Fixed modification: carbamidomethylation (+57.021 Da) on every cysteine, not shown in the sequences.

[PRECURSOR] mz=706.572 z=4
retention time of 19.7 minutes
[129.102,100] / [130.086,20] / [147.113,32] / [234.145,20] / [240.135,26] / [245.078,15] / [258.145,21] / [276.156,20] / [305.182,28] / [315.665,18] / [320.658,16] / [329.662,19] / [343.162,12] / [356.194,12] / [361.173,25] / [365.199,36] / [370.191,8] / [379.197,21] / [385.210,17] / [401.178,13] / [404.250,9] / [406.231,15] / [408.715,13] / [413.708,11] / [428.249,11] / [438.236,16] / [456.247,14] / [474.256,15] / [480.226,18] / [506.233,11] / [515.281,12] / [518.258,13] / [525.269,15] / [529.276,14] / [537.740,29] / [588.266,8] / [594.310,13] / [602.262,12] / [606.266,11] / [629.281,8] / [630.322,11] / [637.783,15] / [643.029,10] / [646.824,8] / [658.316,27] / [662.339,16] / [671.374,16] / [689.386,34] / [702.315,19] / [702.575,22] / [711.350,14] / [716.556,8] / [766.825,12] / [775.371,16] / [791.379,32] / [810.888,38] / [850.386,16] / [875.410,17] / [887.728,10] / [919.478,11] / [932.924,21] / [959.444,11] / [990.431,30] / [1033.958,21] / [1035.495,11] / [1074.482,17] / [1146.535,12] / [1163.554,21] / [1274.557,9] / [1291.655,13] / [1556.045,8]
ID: ERDKEVSDDEAEEKEDKEEEKEK (almost certain, 98%)
Mods: none
Calculated monoisotopic mass: 2822.2577 Da
Share of listed intensity explained: 60%
Protein match: Heat shock protein HSP 90-alpha (HSP90AA1, P07900)
Location: 225-247
Species: Homo sapiens
Ion assignments: 147.113 y1 +K; 276.156 y2 +E; 404.250 y3 +K; 662.339 y5 +EE; 791.379 y6 +E; 919.478 y7 +K; 1163.554 y9 +ED; 1291.655 y10 +K; 775.371 y12(2+) +EE; 810.888 y13(2+) +A; 875.410 y14(2+) +E; 932.924 y15(2+) +D; 990.431 y16(2+) +D; 1033.958 y17(2+) +S; 401.178 b3 +ERD; 529.276 b4 +K; 658.316 b5 +E; 329.662 b5(2+); 379.197 b6(2+) +V; 959.444 b8 +SD; 480.226 b8(2+); 1074.482 b9 +D; 537.740 b9(2+); 602.262 b10(2+) +E; 1274.557 b11 +A; 637.783 b11(2+); 766.825 b13(2+) +EE; 129.102 y1-18; 130.086 y1-17; 258.145 y2-18; 515.281 y4-18; 1146.535 y9-17; 320.658 b5-18(2+); 370.191 b6-18(2+); 413.708 b7-18(2+); 630.322 a5; 702.315 p-17(4+); 245.078 internal DE

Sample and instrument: Species: Homo sapiens. Experimental condition: clinical group: histologically normal; time: adult; material: frontal cortex; extract: basic reversed-phase peptide fractionation; method: basic reversed-phase fractionation, LTQ Orbitrap Elite; fraction: 07. The protease used was trypsin. Note that fragmentation was by HCD.